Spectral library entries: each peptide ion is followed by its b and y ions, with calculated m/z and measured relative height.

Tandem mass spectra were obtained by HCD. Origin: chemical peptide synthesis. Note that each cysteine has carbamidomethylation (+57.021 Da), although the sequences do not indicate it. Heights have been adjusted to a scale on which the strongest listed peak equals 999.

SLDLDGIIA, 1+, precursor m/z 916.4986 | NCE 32
201.123=350 "b2"
203.139=80 "y2"
316.150=999 "b3"
429.234=200 "b4"
544.261=140 "b5"
601.283=599 "b6"
714.367=310 "b7"

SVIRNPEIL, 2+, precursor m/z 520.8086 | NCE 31
132.102=190 "y1"
187.108=180 "b2"
245.186=170 "y2"
334.198=30 "b6^2"
398.719=80 "b7^2"
456.293=50 "b4"
471.281=30 "y4"
570.336=230 "b5"
741.425=60 "y6"
796.431=999 "b7"
854.509=130 "y7"
909.515=150 "b8"

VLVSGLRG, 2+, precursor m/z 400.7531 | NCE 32
213.160=270 "b2"
232.140=10 "y2"
345.224=10 "y3"
402.246=100 "y4"
489.278=589 "y5"
588.346=999 "y6"
701.430=180 "y7"

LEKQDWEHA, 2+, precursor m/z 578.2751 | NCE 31
227.114=789 "y2"
243.134=330 "b2"
356.156=160 "y3"
457.212=849 "y7^2"
499.287=180 "b4"
521.733=250 "y8^2"
533.751=220 "b8^2"
542.236=320 "y4"
614.314=110 "b5"
657.263=450 "y5"
785.321=569 "y6"
913.416=999 "y7"
929.436=170 "b7"
1042.459=210 "y8"

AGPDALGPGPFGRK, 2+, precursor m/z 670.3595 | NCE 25
147.113=40 "y1"
226.119=20 "b3"
303.214=10 "y2"
341.146=160 "b4"
360.235=60 "y3"
379.719=10 "y7^2"
408.230=70 "y8^2"
412.183=240 "b5"
464.772=20 "y9^2"
500.290=280 "y10^2"
507.304=20 "y4"
525.267=310 "b6"
582.288=160 "b7"
597.307=40 "b13^2"
604.357=60 "y5"
606.330=549 "y12^2"
634.841=250 "y13^2"
736.362=30 "b9"
758.431=539 "y7"
815.452=999 "y8"
833.415=20 "b10"
928.536=320 "y9"
980.484=20 "b11"
999.573=140 "y10"
1037.505=10 "b12"
1114.600=40 "y11"
1193.606=20 "b13"

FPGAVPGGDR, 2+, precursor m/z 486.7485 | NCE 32
175.119=80 "y1"
245.128=60 "b2"
251.124=30 "y5^2"
302.150=50 "b3"
373.187=90 "b4"
404.189=30 "y4"
413.214=440 "y9^2"
472.255=50 "b5"
501.242=999 "y5"
600.310=130 "y6"
671.347=80 "y7"
728.369=480 "y8"
825.421=90 "y9"

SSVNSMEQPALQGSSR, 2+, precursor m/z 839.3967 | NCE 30
175.071=30 "b2"
175.119=20 "y1"
262.151=30 "y2"
274.140=30 "b3"
349.183=20 "y3"
388.183=50 "b4"
406.204=170 "y4"
475.215=50 "b5"
534.263=150 "y5"
606.255=20 "b6"
647.347=80 "y6"
702.830=10 "y13^2"
718.384=40 "y7"
735.298=40 "b7"
815.437=999 "y8"
863.356=40 "b8"
943.496=300 "y9"
1072.538=330 "y10"
1144.530=10 "b11"
1203.579=160 "y11"
1272.589=20 "b12"
1290.611=140 "y12"
1404.654=60 "y13"

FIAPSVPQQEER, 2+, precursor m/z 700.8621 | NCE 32
175.119=40 "y1"
261.160=380 "b2"
304.162=50 "y2"
332.197=70 "b3"
393.691=140 "y6^2"
429.250=10 "b4"
433.204=20 "y3"
443.225=40 "y7^2"
535.267=210 "y9^2"
561.263=20 "y4"
570.786=70 "y10^2"
689.321=20 "y5"
786.374=999 "y6"
885.442=70 "y7"
972.474=140 "y8"
1069.527=500 "y9"
1140.564=220 "y10"

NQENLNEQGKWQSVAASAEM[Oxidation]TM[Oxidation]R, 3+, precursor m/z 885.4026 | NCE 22
243.109=250 "b2"
599.278=250 "b5"
699.280=624 "y5"
735.342=375 "b12^2"
770.317=624 "y6"
778.858=250 "b13^2"
814.382=125 "y14^2"
828.392=375 "b14^2"
842.364=125 "b7"
842.893=250 "y15^2"
857.349=999 "y7"
863.911=624 "b15^2"
899.429=624 "b16^2"
928.386=874 "y8"
942.945=250 "b17^2"
970.422=250 "b8"
978.464=125 "b18^2"
999.423=999 "y9"
1028.465=250 "y18^2"
1098.492=125 "y10"
1142.028=125 "y20^2"
1185.524=375 "y11"
1206.550=375 "y21^2"

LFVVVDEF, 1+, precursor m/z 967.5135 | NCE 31
166.086=20 "y1"
261.160=889 "b2"
295.129=20 "y2"
360.228=999 "b3"
410.156=30 "y3"
459.297=290 "b4"
509.224=20 "y4"
558.365=30 "b5"

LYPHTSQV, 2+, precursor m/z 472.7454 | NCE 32
118.086=180 "y1"
246.145=60 "y2"
277.155=200 "b2"
333.177=10 "y3"
434.225=60 "y4"
511.266=10 "b4"
571.283=190 "y5"
612.314=20 "b5"
668.336=999 "y6"
827.405=30 "b7"
831.400=80 "y7"

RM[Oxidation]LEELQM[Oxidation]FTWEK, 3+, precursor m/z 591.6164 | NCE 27
147.113=184 "y1"
273.639=41 "b4^2"
276.155=61 "y2"
394.702=41 "b6^2"
417.228=102 "b3"
429.197=61 "y6^2"
458.731=102 "b7^2"
462.235=163 "y3"
493.226=122 "y7^2"
532.249=204 "b8^2"
546.270=184 "b4"
549.768=41 "y8^2"
563.282=285 "y4"
675.313=999 "b5"
710.351=428 "y5"
788.397=367 "b6"
857.386=510 "y6"
916.456=61 "b7"
985.445=184 "y7"

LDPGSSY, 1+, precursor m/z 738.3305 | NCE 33
182.081=70 "y1"
229.118=20 "b2"
269.113=70 "y2"
356.145=50 "y3"
383.193=30 "b4"
413.167=30 "y4"
470.225=50 "b5"
510.219=999 "y5"
625.246=20 "y6"

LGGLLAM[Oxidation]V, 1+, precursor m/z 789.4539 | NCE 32
171.113=50 "b2"
228.134=589 "b3"
265.122=699 "y2"
336.159=589 "y3"
341.218=999 "b4"
449.243=240 "y4"
454.302=240 "b5"
525.340=310 "b6"
562.327=40 "y5"
619.348=20 "y6"
672.375=130 "b7"
676.370=20 "y7"